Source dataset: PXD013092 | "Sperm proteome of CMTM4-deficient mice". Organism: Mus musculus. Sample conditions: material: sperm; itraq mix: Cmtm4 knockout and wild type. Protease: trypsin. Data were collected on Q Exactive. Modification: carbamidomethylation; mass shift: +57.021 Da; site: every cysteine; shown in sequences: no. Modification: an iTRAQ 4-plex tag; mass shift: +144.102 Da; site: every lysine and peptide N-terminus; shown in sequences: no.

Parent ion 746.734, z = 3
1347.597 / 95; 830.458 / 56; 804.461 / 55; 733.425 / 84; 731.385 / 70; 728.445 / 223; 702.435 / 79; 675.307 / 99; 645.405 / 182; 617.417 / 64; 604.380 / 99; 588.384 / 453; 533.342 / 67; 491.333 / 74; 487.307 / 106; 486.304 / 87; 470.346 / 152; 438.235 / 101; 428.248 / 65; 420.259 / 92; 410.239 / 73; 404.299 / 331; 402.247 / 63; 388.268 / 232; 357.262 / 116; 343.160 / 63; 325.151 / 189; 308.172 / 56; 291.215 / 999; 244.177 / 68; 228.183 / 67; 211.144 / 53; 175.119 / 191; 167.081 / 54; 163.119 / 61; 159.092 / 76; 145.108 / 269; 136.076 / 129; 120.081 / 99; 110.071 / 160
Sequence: VLLFSDGNSQGATAEAIEK
Estimated confidence: very high, 99%
Alternatives: none in contention
Modifications: only the fixed ones; Formula: C92[13C]6H160N24[15N]2O33; Calculated mass: 2237.1783 Da; Matched intensity: 39%; Bond coverage: 10 of 18; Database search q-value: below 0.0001; Taxon: Mus musculus; Precursor neutral mass: 2237.180 Da; Order not fixed by the main ion series: S5-T13
Ion assignments: 291.215: y1; 420.259: y2; 533.342: y3; 604.380: y4; 733.425: y5; 804.461: y6; 244.177: b1; 357.262: b2; 470.346: b3; 617.417: b4; 402.247: y2-18; 120.081: F immonium; 145.108: cleaved tag